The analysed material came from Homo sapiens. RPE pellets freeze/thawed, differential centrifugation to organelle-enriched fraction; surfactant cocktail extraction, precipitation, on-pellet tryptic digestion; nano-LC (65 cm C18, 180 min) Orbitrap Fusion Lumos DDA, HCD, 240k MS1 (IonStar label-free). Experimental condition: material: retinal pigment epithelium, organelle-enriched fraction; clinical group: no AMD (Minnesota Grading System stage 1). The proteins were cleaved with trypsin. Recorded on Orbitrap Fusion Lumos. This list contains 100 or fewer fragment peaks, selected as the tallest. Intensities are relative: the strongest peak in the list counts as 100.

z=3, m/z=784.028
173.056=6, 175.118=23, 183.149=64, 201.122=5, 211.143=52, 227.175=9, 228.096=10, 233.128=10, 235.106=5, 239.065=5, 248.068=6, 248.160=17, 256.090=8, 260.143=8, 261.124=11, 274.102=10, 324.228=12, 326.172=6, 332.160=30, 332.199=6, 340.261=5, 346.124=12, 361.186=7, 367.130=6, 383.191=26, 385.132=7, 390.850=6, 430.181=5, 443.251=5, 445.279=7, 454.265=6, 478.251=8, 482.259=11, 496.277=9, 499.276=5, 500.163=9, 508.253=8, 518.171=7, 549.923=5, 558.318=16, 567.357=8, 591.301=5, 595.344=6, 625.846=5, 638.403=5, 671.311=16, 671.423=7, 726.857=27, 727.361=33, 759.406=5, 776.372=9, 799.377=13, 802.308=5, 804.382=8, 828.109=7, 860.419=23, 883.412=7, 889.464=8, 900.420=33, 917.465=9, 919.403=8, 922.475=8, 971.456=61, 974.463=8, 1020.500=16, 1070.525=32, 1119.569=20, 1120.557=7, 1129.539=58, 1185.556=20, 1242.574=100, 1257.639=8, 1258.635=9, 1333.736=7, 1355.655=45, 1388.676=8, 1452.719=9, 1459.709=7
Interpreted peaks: 248.16 is y2 +TK, 478.25 is y4 +TE, 804.38 is y6 +YY, 919.40 is y7 +D, 1129.54 is y9 +PI, 1257.64 is y10 +K, 1388.68 is y11 +M, 1459.71 is y12 +A, 860.42 is y14++ +PY, 974.46 is y16++ +DL, 173.06 is b2 +N[Deamidated]G, 274.10 is b3 +T, 518.17 is b5 +ED, 256.09 is b3-H2O, 385.13 is b4-H2O, 500.16 is b5-H2O, 1258.64 is y10 M+1
Peptide: N[Deamidated]GTEDLPYAMKPIDYYTETK
How sure: 98%
Molecular formula: C105H156N22O37S; Calculated monoisotopic mass: 2349.0722 Da; Share of listed intensity explained: 18%; Organism: Homo sapiens; Order not fixed by the main ion series: N1-G2, P7-Y8, P12-I13, T17-E18, T19-K20